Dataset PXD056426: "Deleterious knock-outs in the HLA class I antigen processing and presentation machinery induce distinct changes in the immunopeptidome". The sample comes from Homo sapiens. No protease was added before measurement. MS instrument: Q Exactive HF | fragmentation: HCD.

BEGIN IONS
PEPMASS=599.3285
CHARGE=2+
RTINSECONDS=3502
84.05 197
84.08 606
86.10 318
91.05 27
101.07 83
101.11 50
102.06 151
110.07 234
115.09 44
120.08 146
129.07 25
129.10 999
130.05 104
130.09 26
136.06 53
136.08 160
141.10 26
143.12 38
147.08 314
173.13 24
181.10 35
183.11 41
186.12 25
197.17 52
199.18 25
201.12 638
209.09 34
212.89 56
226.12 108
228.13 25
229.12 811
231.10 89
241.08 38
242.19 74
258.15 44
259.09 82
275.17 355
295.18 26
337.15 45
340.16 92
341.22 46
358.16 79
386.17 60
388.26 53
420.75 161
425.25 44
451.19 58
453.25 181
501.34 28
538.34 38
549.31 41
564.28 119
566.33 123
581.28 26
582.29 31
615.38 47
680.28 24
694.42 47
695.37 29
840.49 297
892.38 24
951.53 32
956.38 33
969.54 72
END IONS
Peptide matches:
  VEEPQNLIKQ (firm, 99%)
Precursor mass error: +2.0 ppm | Bonds covered: 7 of 9 | From protein: Albumin (ALB, P02768) | Protein's organism: Homo sapiens | Observed mass: 1196.642 Da
Peak assignments:
84.05: imm E-18
84.08: imm K-17
86.10: imm L/I
101.07: imm Q
101.11: imm K
102.06: imm E
129.07: y1-18
130.05: y1-17
147.08: y1
201.12: a2
226.12: PQ internal
228.13: NL internal
229.12: b2
231.10: EE-28 internal
241.08: EE-18 internal
242.19: IK internal
258.15: y2-17
259.09: EE internal
275.17: y2
340.16: PQN internal
341.22: NLI internal
358.16: b3
388.26: y3
420.75: y7(2+)
453.25: PQNL internal
501.34: y4
566.33: PQNLI internal
615.38: y5
694.42: PQNLIK internal
840.49: y7
951.53: y8-18
969.54: y8